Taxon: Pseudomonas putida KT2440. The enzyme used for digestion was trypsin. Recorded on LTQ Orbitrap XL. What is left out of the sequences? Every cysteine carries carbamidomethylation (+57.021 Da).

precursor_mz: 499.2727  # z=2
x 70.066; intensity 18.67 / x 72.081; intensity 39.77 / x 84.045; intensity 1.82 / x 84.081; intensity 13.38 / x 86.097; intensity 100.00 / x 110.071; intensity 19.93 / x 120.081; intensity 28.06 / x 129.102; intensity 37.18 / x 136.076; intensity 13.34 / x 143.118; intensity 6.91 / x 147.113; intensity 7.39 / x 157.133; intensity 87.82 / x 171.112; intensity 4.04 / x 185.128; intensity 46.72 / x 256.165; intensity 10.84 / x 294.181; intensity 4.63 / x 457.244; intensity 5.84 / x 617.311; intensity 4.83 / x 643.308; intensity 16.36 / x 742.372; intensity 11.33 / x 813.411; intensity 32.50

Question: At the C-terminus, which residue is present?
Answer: K, that is, lysine.

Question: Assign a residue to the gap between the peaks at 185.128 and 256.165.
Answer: The gap equals 71.037 and corresponds to alanine (A), which has a residue mass of 71.037.

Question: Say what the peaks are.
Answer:
72.081,imm V
84.081,imm K-NH3
86.097,imm L/I
120.081,imm F
129.102,y1-H2O
136.076,imm Y
143.118,internal AV-CO
147.113,y1
157.133,a2
171.112,internal AV
185.128,b2
256.165,b3
294.181,y2
457.244,y3
643.308,y5
742.372,y6
813.411,y7

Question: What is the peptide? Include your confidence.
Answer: ALAVADYFK - confident

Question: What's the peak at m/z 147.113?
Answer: m/z 147.113 = y1; the last residue (K), charge 1+.

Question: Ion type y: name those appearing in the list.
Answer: y1, y2, y3, y5, y6 and y7.